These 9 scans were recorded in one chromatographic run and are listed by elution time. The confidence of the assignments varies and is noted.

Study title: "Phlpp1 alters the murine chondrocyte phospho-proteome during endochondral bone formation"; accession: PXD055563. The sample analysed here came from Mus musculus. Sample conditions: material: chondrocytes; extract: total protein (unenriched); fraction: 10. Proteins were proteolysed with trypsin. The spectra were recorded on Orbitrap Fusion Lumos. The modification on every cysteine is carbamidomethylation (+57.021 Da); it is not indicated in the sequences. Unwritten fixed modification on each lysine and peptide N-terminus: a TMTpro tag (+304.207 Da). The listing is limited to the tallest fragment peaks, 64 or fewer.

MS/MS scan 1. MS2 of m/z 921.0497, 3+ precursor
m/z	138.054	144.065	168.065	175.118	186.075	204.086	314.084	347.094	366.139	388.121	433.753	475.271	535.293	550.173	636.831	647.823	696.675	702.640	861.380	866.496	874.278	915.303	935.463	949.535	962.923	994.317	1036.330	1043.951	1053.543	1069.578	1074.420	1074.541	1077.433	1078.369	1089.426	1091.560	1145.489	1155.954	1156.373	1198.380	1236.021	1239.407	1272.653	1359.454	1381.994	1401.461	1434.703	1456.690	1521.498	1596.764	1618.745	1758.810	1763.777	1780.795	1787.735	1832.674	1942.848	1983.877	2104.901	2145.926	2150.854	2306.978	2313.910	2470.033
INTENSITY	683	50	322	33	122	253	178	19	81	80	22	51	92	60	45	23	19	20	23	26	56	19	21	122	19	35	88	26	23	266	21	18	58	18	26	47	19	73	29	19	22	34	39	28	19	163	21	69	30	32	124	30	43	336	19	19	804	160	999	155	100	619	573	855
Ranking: unassigned
Precursor neutral mass: 2760.127 Da

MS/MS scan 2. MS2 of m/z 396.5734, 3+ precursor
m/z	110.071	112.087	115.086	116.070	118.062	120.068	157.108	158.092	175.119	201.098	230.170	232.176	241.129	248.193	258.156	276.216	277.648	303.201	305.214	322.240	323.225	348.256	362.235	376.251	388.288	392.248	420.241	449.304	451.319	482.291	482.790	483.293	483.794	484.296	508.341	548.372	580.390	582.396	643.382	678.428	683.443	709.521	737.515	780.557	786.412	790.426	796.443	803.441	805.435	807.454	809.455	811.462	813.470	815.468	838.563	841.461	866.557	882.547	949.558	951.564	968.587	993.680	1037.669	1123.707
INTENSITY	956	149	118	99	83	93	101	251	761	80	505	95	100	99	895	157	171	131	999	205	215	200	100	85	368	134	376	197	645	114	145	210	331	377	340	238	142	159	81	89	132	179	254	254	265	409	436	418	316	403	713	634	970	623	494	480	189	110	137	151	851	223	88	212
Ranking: unassigned
Precursor neutral mass: 1186.698 Da

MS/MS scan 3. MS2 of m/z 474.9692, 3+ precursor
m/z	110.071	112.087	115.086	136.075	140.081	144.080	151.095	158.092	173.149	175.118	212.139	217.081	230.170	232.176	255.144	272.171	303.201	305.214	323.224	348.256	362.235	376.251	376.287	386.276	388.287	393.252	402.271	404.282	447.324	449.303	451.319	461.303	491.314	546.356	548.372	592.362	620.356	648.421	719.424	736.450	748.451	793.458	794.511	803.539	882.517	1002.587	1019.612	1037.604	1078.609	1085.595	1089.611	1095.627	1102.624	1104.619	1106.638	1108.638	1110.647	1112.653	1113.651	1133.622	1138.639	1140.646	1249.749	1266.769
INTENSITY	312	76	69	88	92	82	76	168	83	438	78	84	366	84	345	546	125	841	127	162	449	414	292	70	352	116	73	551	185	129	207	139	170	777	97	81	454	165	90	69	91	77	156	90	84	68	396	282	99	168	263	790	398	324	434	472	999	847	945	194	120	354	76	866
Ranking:
* VSEVKPR [fairly confident, 90%]
Formula: C51[13C]14H113N13[15N]4O17; Calculated monoisotopic mass: 1421.8851 Da; Bonds covered: 6 of 6; Taxon: Mus musculus; Precursor neutral mass: 1421.886 Da
Ions assigned:
175.118	y1
272.171	y2
803.539	y4
402.271	y4++
1019.612	y6
404.282	b1
491.314	b2
620.356	b3
719.424	b4
158.092	y1-NH3
255.144	y2-NH3
1002.587	y6-NH3
376.287	a1
592.362	a3
748.451	SEVK internal
112.087	immonium R-NH3
305.214	cleaved tag

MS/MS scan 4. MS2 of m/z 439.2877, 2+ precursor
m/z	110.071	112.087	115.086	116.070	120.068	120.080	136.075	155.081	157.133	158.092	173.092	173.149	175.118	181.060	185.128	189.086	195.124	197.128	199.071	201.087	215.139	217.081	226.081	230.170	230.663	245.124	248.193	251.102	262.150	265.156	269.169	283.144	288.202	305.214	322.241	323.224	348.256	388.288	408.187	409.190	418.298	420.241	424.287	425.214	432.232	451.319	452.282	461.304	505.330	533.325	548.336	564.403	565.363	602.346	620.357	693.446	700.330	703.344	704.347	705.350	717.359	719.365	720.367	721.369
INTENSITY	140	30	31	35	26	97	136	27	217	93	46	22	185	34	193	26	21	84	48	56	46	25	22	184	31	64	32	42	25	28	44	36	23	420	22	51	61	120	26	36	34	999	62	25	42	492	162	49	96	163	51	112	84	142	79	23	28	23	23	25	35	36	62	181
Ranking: no reliable match
Precursor neutral mass: 876.561 Da

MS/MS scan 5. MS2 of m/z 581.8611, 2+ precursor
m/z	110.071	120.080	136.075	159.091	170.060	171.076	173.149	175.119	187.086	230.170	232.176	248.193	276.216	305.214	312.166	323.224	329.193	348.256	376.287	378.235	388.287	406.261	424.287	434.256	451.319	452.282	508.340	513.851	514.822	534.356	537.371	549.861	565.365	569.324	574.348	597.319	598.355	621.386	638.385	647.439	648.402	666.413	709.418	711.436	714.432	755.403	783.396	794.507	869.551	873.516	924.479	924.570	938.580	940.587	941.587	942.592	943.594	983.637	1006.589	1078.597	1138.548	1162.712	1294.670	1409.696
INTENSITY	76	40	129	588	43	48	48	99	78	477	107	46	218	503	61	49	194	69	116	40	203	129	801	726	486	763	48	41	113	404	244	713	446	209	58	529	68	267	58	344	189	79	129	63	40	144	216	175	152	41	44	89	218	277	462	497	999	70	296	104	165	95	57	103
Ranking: unidentified
Precursor neutral mass: 1161.708 Da

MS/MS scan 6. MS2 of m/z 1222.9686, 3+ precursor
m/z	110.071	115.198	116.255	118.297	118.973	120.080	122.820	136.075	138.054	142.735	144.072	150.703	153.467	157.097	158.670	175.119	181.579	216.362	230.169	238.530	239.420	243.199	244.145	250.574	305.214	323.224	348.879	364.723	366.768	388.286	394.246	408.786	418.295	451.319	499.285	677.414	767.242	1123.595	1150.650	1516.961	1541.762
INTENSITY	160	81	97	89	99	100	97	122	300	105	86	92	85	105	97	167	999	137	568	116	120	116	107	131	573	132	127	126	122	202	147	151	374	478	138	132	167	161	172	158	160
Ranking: no peptide assigned
Precursor neutral mass: 3665.884 Da

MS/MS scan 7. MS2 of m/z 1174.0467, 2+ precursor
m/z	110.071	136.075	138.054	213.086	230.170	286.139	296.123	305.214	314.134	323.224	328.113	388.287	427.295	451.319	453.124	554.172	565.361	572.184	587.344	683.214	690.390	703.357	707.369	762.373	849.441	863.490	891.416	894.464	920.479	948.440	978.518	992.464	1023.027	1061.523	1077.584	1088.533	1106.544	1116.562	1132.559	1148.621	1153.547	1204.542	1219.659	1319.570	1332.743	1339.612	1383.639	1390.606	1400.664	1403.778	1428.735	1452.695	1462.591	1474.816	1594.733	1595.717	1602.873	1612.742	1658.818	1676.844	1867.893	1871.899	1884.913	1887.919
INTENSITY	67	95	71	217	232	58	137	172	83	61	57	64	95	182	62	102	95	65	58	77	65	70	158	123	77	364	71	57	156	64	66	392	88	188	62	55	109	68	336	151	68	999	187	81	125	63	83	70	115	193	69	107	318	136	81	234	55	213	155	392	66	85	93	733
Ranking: no confident match
Precursor neutral mass: 2346.079 Da

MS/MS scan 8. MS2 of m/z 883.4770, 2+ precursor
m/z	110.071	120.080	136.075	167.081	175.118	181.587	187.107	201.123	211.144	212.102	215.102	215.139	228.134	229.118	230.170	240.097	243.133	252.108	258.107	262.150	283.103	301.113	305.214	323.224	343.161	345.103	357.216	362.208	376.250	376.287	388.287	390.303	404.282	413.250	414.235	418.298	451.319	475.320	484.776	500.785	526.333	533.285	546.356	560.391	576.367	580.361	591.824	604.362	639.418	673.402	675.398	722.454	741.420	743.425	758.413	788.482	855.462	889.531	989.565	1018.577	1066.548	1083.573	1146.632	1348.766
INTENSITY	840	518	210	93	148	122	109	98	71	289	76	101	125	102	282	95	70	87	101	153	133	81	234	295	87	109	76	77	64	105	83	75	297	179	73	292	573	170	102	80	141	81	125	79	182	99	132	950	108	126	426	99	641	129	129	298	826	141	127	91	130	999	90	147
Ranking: none found
Precursor neutral mass: 1764.939 Da

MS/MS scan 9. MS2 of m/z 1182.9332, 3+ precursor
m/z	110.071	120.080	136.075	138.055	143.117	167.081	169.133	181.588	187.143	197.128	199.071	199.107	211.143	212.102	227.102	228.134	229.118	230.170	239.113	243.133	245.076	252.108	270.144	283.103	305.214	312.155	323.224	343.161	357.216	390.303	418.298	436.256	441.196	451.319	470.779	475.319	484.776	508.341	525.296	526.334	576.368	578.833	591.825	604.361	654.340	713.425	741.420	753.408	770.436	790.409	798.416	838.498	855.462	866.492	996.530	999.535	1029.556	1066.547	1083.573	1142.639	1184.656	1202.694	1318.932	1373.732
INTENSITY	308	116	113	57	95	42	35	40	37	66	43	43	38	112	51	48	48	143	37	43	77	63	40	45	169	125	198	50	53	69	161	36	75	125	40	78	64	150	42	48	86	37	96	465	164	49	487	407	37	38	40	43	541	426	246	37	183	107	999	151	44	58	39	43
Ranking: no peptide assigned
Precursor neutral mass: 3545.778 Da